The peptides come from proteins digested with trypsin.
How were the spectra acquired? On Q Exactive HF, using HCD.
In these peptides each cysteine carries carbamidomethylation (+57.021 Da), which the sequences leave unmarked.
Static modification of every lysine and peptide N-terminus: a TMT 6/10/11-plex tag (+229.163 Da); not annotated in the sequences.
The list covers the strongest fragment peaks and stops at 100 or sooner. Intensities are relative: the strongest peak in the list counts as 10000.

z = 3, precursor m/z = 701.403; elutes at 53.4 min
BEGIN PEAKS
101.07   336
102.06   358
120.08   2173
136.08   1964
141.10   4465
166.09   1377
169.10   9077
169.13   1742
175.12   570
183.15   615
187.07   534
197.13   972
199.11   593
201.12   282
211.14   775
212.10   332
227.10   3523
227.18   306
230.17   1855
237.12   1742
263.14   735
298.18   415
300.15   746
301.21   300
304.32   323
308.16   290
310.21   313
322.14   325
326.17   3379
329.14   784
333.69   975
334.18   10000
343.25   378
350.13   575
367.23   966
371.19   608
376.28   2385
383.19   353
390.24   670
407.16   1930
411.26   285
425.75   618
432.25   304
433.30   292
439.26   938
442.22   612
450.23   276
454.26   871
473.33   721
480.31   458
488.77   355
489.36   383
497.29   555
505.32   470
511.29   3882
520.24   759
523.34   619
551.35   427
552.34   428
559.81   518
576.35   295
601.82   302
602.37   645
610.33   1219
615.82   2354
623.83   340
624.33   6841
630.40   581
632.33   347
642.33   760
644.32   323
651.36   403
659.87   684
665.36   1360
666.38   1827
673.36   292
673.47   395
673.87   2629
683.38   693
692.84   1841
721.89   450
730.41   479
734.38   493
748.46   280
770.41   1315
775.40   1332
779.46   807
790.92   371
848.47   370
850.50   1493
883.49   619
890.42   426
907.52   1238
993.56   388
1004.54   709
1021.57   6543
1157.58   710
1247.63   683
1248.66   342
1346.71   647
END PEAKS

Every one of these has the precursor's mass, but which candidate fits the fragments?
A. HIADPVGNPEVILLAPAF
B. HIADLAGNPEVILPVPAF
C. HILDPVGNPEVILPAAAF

Option B. Matched b and y ions by option: 8 for A, 19 for B and 6 for C.

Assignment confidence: very high
Marked peaks:
102.06 → Imm-E
120.08 → Imm-F
141.10 → PA-28 internal
166.09 → y1
169.10 → PA internal
169.13 → PV-28 internal
183.15 → LP-28 internal
187.07 → AD internal
197.13 → PV internal
199.11 → PE-28 internal
211.14 → LP internal
212.10 → NP internal
227.10 → PE internal
227.18 → IL internal
230.17 → whole tag
237.12 → y2
300.15 → IAD internal
308.16 → PEV-18 internal
310.21 → LPV internal
326.17 → PEV internal
333.69 → b4(2+)
334.18 → y3
367.23 → b1
371.19 → ADLA internal
425.75 → b6(2+)
439.26 → PEVI internal
454.26 → b7(2+)
480.31 → b2
511.29 → b8(2+)
551.35 → b3
552.34 → PEVIL internal
559.81 → b9(2+)
615.82 → b10-17(2+)
624.33 → b10(2+)
665.36 → b11-17(2+)
666.38 → b4
673.87 → b11(2+)
721.89 → b12-17(2+)
730.41 → b12(2+)
779.46 → b5
850.50 → b6
907.52 → b7
993.56 → a8
1004.54 → b8-17
1021.57 → b8